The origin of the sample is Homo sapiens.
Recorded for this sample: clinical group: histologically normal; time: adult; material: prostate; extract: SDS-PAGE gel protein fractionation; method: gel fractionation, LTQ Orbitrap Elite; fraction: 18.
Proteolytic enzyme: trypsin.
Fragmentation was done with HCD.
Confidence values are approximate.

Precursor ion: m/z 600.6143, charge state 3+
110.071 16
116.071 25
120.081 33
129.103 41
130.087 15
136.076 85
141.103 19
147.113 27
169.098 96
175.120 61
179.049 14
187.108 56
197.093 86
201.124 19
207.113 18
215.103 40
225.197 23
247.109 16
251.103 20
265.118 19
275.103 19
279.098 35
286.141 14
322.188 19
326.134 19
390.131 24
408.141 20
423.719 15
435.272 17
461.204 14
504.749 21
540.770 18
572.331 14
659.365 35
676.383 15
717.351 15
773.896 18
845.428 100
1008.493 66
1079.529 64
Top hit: (+42.01)-TAEYDVAYGESHLFR - almost certain
Precursor mass error: +2.7 ppm | Share of listed intensity explained: 67% | Organism: Homo sapiens | Observed mass: 1798.821 Da | Residues whose order the peaks leave open: T1-A2, E3-V6, G9-E10
Peak annotations: 110.07 imm H, 116.07 a1, 120.08 imm F, 136.08 imm Y, 175.12 y1, 187.11 a2, 197.09 b2-H2O, 215.10 b2, 251.10 int. YD-CO, 279.10 int. YD, 286.14 int. DVA, 322.19 y2, 326.13 b3-H2O, 390.13 int. EYD-H2O, 408.14 int. EYD, 435.27 y3, 504.75 y8 2+, 572.33 y4, 659.37 y5, 845.43 y7, 1008.49 y8, 1079.53 y9